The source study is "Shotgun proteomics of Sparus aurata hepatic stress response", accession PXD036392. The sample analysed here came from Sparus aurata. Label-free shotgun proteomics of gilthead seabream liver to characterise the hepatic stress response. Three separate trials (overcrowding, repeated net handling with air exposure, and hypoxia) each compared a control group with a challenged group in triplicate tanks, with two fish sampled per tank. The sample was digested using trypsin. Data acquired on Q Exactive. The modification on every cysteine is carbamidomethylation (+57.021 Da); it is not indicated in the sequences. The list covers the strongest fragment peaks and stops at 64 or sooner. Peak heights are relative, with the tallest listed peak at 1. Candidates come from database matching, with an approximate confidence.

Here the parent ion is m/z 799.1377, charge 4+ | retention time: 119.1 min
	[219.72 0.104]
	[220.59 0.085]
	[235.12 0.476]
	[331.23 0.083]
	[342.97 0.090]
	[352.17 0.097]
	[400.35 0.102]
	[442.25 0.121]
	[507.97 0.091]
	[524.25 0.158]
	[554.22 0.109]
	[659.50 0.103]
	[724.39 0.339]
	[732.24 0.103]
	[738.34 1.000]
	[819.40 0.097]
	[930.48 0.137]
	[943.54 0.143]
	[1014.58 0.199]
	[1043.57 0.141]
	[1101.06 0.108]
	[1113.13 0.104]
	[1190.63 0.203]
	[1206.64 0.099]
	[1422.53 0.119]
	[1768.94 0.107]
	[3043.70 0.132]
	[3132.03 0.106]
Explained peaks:
331.23: y3
930.48: y8
1043.57: y9
1206.64: y10
819.40: y20³⁺
524.25: b5
738.34: b7
Rank 1: LASDHVDPHLCDFLETHYLNEQVEAIK (60%)